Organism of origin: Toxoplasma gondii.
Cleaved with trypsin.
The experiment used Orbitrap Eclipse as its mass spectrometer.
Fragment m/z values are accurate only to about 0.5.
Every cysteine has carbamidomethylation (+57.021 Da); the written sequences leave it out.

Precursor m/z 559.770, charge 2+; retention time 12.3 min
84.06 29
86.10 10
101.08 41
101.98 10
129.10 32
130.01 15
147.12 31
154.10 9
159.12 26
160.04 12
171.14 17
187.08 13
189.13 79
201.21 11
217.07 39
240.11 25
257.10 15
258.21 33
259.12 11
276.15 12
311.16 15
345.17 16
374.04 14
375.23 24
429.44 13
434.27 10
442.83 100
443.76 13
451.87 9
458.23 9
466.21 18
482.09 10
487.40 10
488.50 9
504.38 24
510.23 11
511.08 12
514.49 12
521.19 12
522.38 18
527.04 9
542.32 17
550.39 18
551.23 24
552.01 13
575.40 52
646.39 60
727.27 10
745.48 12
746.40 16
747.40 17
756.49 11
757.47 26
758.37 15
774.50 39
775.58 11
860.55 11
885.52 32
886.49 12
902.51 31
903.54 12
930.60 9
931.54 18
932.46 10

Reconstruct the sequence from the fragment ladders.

Precursor m/z = 559.770, charge = 2+, neutral mass = 1117.525 Da.

y series | from C-terminus | start H2O + H+ (19.018):
y1 147.12: +128.10 = K/Q
y2 276.15: +129.03 = E
y3 375.23: +99.08 = V
y4 504.38: +129.15 = E
y5 575.40: +71.02 = A
y6 646.39: +70.99 = A
y7 774.50: +128.11 = K/Q
y8 902.51: +128.01 = K/Q
The last y ion falls 216.02 short of MH+, which corresponds to possibly D + T, or E + S

b series (read from the N-terminus; start 1.007, a proton):
b2 217.07: +216.06 = possibly D + T, or E + S
b3 345.17: +128.10 = K/Q

The steps fix [216.06](K/Q)(K/Q)AAEVE(K/Q), where a mass stands for residues that they leave open.

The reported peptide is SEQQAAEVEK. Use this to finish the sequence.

SE weighs 216.075, for the gap of 216.06.
Total: 1117.525 Da calculated, 1117.525 Da from the precursor.

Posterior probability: 99%
What each peak is: 129.10 y1-H2O; 147.12 y1; 189.13 a2; 217.07 b2; 258.21 y2-H2O; 276.15 y2; 345.17 b3; 375.23 y3; 451.87 y8^2+; 504.38 y4; 575.40 y5; 646.39 y6; 774.50 y7; 775.58 y7 M+1; 885.52 y8-NH3; 886.49 y8-NH3 M+1; 902.51 y8; 903.54 y8 M+1